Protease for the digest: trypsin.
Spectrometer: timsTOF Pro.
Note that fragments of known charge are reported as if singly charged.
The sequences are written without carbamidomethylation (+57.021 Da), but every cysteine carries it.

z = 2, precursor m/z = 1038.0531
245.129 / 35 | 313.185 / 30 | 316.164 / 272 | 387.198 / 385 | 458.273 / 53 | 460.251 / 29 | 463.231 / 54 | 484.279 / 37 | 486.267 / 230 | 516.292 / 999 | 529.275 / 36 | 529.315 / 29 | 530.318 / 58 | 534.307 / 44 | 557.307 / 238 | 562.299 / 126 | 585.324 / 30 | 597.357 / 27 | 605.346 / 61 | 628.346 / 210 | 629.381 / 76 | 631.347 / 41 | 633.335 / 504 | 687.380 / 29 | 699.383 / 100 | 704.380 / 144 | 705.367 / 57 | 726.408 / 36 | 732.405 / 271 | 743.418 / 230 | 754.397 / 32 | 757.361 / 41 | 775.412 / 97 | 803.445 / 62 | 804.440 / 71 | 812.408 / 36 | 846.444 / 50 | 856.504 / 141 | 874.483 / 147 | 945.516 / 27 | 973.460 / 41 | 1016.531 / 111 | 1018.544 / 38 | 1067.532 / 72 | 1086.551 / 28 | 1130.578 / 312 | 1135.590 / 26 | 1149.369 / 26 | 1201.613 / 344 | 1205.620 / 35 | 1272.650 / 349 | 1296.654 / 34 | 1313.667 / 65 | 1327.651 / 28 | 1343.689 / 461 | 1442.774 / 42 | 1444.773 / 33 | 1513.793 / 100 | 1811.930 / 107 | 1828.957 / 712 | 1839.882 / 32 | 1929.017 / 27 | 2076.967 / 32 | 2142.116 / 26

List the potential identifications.
FVPFAAVAAANCINIPLMR, 0.99

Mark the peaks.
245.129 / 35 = PF internal | 313.185 / 30 = AAVA internal | 316.164 / 272 = PFA internal | 387.198 / 385 = PFAA internal | 458.273 / 53 = ? | 460.251 / 29 = ? | 463.231 / 54 = ? | 484.279 / 37 = ? | 486.267 / 230 = PFAAV internal | 516.292 / 999 = y4 | 529.275 / 36 = ? | 529.315 / 29 = ? | 530.318 / 58 = ? | 534.307 / 44 = a5 | 557.307 / 238 = PFAAVA internal | 562.299 / 126 = b5 | 585.324 / 30 = ? | 597.357 / 27 = ? | 605.346 / 61 = a6 | 628.346 / 210 = ? | 629.381 / 76 = y5 | 631.347 / 41 = ? | 633.335 / 504 = b6 | 687.380 / 29 = ? | 699.383 / 100 = ? | 704.380 / 144 = ? | 705.367 / 57 = ? | 726.408 / 36 = y6-NH3 | 732.405 / 271 = b7 | 743.418 / 230 = y6 | 754.397 / 32 = ? | 757.361 / 41 = ? | 775.412 / 97 = ? | 803.445 / 62 = b8 | 804.440 / 71 = ? | 812.408 / 36 = ? | 846.444 / 50 = ? | 856.504 / 141 = y7 | 874.483 / 147 = b9 | 945.516 / 27 = b10 | 973.460 / 41 = ? | 1016.531 / 111 = y8 | 1018.544 / 38 = ? | 1067.532 / 72 = ? | 1086.551 / 28 = ? | 1130.578 / 312 = y9 | 1135.590 / 26 = ? | 1149.369 / 26 = ? | 1201.613 / 344 = y10 | 1205.620 / 35 = ? | 1272.650 / 349 = y11 | 1296.654 / 34 = ? | 1313.667 / 65 = ? | 1327.651 / 28 = ? | 1343.689 / 461 = y12 | 1442.774 / 42 = y13 | 1444.773 / 33 = ? | 1513.793 / 100 = y14 | 1811.930 / 107 = y17-NH3 | 1828.957 / 712 = y17 | 1839.882 / 32 = ? | 1929.017 / 27 = ? | 2076.967 / 32 = ? | 2142.116 / 26 = ?

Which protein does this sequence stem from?
Sideroflexin-1 (Sfxn1, Q99JR1), residues 179 to 197; it is shared, with other genes numbering 1.

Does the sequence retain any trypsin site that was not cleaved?
No.

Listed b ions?
b5, b6, b7, b8, b9 and b10.

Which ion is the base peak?
Peak m/z 516.292 -> y4: the last 4 residues (PLMR), charge 1+.